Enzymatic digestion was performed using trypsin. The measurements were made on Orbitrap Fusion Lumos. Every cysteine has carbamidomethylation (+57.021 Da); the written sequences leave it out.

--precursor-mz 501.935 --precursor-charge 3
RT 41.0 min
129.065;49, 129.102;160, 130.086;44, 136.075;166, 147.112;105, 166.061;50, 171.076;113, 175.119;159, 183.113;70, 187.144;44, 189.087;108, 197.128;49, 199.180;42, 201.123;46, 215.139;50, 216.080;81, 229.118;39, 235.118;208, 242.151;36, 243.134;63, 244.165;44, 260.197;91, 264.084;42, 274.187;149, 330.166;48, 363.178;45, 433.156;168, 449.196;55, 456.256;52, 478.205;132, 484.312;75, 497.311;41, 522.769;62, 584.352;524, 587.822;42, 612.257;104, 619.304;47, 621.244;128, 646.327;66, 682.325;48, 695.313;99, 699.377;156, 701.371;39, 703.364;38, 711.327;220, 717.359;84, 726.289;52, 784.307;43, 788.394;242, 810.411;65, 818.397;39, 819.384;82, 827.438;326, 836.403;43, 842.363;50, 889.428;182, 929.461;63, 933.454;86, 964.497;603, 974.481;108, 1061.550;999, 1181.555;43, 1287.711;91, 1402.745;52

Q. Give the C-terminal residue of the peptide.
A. Lysine (K)

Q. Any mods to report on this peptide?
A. No reportable modification.

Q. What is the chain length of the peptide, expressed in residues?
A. The peptide is 13 residues long.

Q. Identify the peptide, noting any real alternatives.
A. TDLLPHQDPSRPK
ID confidence: confident
Other contenders: n/a

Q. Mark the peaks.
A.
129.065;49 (?), 129.102;160 (y1-H2O), 130.086;44 (y1-NH3), 136.075;166 (?), 147.112;105 (y1), 166.061;50 (?), 171.076;113 (?), 175.119;159 (?), 183.113;70 (?), 187.144;44 (?), 189.087;108 (a2), 197.128;49 (?), 199.180;42 (?), 201.123;46 (internal DL-CO), 215.139;50 (?), 216.080;81 (?), 229.118;39 (internal DL), 235.118;208 (internal PH), 242.151;36 (?), 243.134;63 (?), 244.165;44 (y2), 260.197;91 (?), 264.084;42 (?), 274.187;149 (?), 330.166;48 (b3), 363.178;45 (internal PHQ), 433.156;168 (?), 449.196;55 (?), 456.256;52 (?), 478.205;132 (internal PHQD), 484.312;75 (?), 497.311;41 (?), 522.769;62 (y9-NH3²⁺), 584.352;524 (y5), 587.822;42 (y10²⁺), 612.257;104 (?), 619.304;47 (?), 621.244;128 (?), 646.327;66 (?), 682.325;48 (?), 695.313;99 (?), 699.377;156 (y6), 701.371;39 (?), 703.364;38 (?), 711.327;220 (?), 717.359;84 (?), 726.289;52 (?), 784.307;43 (?), 788.394;242 (b7-NH3), 810.411;65 (y7-NH3), 818.397;39 (?), 819.384;82 (?), 827.438;326 (y7), 836.403;43 (?), 842.363;50 (?), 889.428;182 (?), 929.461;63 (?), 933.454;86 (?), 964.497;603 (y8), 974.481;108 (?), 1061.550;999 (y9), 1181.555;43 (?), 1287.711;91 (y11), 1402.745;52 (y12)

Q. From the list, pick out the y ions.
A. y1, y2, y5, y6, y7, y8, y9, y10, y11 and y12.